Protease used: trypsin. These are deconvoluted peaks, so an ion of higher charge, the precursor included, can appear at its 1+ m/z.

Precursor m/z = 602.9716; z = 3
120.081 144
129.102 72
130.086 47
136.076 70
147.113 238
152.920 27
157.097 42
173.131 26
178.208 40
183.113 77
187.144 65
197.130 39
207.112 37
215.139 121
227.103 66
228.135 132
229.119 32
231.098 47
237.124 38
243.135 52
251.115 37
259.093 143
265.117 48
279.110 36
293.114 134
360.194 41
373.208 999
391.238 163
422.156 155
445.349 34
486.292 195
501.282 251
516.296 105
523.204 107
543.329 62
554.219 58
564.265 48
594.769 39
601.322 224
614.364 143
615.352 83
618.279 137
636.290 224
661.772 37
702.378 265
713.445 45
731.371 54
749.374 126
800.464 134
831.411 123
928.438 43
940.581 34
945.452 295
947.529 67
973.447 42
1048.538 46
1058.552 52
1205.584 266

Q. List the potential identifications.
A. LTYEEILNETDIPEK
ID confidence: very high

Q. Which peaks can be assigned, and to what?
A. 147.113 (y1); 373.208 (y3); 486.292 (y4); 601.322 (y5); 831.411 (y7); 945.452 (y8); 215.139 (b2); 636.290 (b5); 749.374 (b6); 129.102 (y1-H2O); 130.086 (y1-NH3); 928.438 (y8-NH3); 197.130 (b2-H2O); 360.194 (b3-H2O); 618.279 (b5-H2O); 187.144 (a2); 227.103 (internal PE); 228.135 (internal LN); 229.119 (internal DI); 231.098 (internal ET); 237.124 (internal TY-CO); 243.135 (internal EI); 259.093 (internal EE); 265.117 (internal TY); 293.114 (internal YE); 422.156 (internal YEE); 523.204 (internal TYEE); 136.076 (immonium Y)